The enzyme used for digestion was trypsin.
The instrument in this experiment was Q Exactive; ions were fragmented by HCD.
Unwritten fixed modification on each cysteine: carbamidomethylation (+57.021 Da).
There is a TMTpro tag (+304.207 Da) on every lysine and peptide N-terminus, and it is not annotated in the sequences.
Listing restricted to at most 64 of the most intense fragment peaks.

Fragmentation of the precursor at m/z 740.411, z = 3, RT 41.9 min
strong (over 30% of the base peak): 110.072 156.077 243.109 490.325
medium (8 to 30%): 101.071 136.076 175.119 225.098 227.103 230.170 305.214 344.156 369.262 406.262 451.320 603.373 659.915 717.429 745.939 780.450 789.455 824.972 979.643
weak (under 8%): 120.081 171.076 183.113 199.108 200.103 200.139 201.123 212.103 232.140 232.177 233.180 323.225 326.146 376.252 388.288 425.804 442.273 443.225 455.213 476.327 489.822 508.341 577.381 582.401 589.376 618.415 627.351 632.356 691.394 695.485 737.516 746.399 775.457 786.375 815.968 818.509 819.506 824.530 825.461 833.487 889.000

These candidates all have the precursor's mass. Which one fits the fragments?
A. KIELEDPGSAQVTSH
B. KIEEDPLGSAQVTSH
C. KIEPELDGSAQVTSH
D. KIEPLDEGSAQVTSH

C, sequence KIEPELDGSAQVTSH. Number of matched b and y ions: 15 for A, 15 for B, 17 for C and 15 for D.

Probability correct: 0.99
Peak identities: y1+ (156.08); y2+ (243.11); y3+ (344.16); y4+ (443.23); y8+ (786.38); b1+ (737.52); b1++ (369.26); b2++ (425.80); b3+ (979.64); b3++ (490.33); b5++ (603.37); b6++ (659.92); b7++ (717.43); b8++ (745.94); b9++ (789.46); b10++ (824.97); b11++ (889.00); y2-H2O+ (225.10); y3-H2O+ (326.15); b9-H2O++ (780.45); b10-H2O++ (815.97); internal VT-H2O (183.11); internal EP-CO (199.11); internal AQ (200.10); internal VT (201.12); internal EP (227.10); internal PELD (455.21); Q immonium (101.07); H immonium (110.07); whole tag (305.21)